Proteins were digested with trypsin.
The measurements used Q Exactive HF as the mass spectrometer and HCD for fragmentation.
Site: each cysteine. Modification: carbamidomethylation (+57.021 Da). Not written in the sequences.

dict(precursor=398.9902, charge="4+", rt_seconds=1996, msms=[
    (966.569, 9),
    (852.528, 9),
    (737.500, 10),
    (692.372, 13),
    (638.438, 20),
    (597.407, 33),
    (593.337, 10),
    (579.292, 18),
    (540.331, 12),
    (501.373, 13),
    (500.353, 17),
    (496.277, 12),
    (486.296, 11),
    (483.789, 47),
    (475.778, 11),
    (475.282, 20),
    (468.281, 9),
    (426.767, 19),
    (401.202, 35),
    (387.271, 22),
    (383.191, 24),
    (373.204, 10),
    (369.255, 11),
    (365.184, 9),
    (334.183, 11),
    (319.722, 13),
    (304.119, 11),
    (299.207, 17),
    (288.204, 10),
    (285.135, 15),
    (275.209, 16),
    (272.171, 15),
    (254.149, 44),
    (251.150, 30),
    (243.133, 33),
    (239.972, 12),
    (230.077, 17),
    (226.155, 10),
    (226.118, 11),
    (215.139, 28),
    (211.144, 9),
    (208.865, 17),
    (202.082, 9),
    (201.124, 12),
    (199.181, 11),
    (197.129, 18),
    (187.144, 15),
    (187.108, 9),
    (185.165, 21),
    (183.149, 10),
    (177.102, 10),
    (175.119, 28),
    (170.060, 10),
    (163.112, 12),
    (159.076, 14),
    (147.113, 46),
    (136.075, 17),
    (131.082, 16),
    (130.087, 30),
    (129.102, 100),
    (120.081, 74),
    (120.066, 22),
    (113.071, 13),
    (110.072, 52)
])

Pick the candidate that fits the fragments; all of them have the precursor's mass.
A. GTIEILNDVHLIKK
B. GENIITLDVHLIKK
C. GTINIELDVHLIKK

Answer: A (GTIEILNDVHLIKK). Series b and y, matched ions: 14 for A, 9 for B and 10 for C.

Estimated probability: 99%
Fragment matches:
110.072,imm(H)
129.102,y1-H2O
130.087,y1-NH3
131.082,a2
147.113,y1
159.076,b2
254.149,b3-H2O
275.209,y2
319.722,y5++
369.255,y6++
383.191,b4-H2O
401.202,b4
426.767,y7++
475.282,y8-NH3++
483.789,y8++
496.277,b5-H2O
501.373,y4
540.331,y9++
638.438,y5
737.500,y6
852.528,y7
966.569,y8